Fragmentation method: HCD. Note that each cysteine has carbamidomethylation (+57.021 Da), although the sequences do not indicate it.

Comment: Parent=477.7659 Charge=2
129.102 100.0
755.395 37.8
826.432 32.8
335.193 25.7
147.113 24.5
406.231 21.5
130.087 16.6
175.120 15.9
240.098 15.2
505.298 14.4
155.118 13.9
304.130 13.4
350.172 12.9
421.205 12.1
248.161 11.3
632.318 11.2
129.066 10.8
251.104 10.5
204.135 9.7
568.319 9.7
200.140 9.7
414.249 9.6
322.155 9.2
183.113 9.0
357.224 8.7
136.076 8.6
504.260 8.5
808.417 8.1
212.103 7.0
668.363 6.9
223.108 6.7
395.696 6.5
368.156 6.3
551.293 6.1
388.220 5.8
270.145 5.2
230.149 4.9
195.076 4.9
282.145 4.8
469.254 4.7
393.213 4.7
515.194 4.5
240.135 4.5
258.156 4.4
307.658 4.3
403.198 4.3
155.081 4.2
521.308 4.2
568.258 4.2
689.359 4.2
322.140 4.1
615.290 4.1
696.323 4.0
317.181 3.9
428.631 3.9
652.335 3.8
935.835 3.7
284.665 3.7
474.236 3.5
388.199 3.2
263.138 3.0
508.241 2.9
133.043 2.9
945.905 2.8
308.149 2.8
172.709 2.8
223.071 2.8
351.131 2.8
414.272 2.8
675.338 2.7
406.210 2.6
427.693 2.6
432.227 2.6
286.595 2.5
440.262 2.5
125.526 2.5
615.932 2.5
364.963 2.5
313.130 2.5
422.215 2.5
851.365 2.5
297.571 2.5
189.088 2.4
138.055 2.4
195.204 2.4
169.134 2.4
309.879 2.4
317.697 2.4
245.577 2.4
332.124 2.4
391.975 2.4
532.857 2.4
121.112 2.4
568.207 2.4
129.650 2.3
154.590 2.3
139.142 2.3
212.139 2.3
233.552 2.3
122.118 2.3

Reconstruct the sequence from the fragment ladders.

From precursor m/z 477.7659 and charge 2+, the neutral mass comes to 953.517 Da.

y series, reading in from the C-terminus, initial value water plus a proton (19.018):
y1 147.113: +128.095 = K
y2 248.161: +101.048 = T
y3 335.193: +87.032 = S
y4 406.231: +71.038 = A
y5 505.298: +99.067 = V
y6 668.363: +163.065 = Y
y7 755.395: +87.032 = S
y8 826.432: +71.037 = A
End of the y ladder to MH+: 128.09 = K

Beginning at a proton (1.007), read the b ions from the N-terminus:
b2 200.140: +199.133 = a gap that may be A + K (this step gives no order)
b ion 808.417: +608.277 = a gap, not read here
Subtract the last b ion from the whole peptide (MH+, less water): 128.10 = K

The spectrum matches KASYVASTK, whose calculated mass is 953.518 Da.

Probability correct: 0.99
Ions assigned:
y1-H2O+: 129.10
y1-NH3+: 130.09
imm Y: 136.08
y1+: 147.11
b2-NH3+: 183.11
b2+: 200.14
y2-H2O+: 230.15
y2+: 248.16
b3-NH3+: 270.15
ASY-H2O internal: 304.13
y3-H2O+: 317.18
ASY internal: 322.14
y3+: 335.19
SYV internal: 350.17
y4-H2O+: 388.22
y4+: 406.23
b4-H2O+: 432.23
precursor-NH3++: 469.25
y5+: 505.30
y6+: 668.36
b7-H2O+: 689.36
y7+: 755.40
b8+: 808.42
y8+: 826.43